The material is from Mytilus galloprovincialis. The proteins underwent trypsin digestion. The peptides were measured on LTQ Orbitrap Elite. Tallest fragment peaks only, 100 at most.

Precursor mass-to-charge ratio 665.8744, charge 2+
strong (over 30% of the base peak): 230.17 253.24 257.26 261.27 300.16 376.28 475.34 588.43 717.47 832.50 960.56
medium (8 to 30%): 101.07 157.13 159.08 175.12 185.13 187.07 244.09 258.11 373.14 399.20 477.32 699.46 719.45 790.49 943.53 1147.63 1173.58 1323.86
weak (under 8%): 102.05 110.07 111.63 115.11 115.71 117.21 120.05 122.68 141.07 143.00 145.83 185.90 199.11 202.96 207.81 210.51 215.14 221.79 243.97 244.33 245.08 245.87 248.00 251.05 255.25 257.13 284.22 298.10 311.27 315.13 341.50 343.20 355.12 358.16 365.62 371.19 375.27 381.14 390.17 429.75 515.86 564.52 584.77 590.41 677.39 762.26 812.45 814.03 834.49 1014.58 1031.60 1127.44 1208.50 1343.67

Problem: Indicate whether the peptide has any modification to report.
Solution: The answer is yes: a TMT 6/10/11-plex tag on K10.

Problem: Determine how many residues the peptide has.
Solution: 10 residues long.

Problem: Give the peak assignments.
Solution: 475.34 -> y(2)+; 832.50 -> y(5)+; 376.28 -> y(1)+; 300.16 -> b(3)+; 588.43 -> y(3)+; 717.47 -> y(4)+; 230.17 -> cleaved tag; 960.56 -> y(6)+; 185.13 -> b(2)+; 187.07 -> int(AD); 943.53 -> y(6)-NH3+; 157.13 -> a(2)+; 159.08 -> int(AD-CO); 258.11 -> int(ADA); 244.09 -> int(QD); 699.46 -> y(4)-H2O+; 373.14 -> int(QDE); 101.07 -> imm. Q; 245.08 -> int(DE); 1031.60 -> y(7)+; 102.05 -> imm. E; 371.19 -> b(4)+; 315.13 -> int(DAQ); 343.20 -> a(4)+; 355.12 -> int(QDE-H2O); 358.16 -> int(DEI)

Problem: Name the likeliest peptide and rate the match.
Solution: LADAQDEIVK[TMT6plex], probability 0.99